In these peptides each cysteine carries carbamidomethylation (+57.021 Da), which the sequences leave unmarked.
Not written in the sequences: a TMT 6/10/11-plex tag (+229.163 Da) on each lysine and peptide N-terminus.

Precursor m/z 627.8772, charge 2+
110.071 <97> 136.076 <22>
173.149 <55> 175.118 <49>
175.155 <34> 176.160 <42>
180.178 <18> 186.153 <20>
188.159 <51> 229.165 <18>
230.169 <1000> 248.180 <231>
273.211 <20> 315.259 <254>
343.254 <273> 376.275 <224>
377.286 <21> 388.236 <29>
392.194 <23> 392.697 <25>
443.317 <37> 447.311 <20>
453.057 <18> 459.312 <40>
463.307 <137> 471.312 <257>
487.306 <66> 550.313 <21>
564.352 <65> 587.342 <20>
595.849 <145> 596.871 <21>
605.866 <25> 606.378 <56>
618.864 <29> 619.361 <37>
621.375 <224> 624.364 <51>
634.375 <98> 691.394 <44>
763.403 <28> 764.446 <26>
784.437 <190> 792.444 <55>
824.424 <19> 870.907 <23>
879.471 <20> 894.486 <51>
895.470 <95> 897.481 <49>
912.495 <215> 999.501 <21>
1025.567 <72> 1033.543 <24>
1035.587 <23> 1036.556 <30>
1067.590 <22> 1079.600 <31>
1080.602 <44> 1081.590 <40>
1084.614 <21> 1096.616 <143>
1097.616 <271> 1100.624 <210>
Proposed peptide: IQYGTSK
P(correct): 99%
Intensity explained: 60% | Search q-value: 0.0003
Assignments: immonium Y (136.076); intact tag (230.169); a(1) (315.259); b(1) (343.254); y(1) (376.275); a(2) (443.317); y(2) (463.307); b(2) (471.312); y(3) (564.352); a(3) (606.378); p-H2O^2 (618.864); p-NH3^2 (619.361); y(4) (621.375); b(3) (634.375); b(4) (691.394); a(5) (764.446); y(5) (784.437); b(5) (792.444); b(6) (879.471); y(6)-H2O (894.486); y(6)-NH3 (895.470); y(6) (912.495)

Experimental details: The study's record names Homo sapiens and Mus musculus. Recorded for this sample: method: TMT isobaric labelling, high pH reversed-phase fractionation, nanoLC-MS/MS DDA; fraction: fraction 3. Protein cleavage by trypsin. Peptides were fragmented with HCD.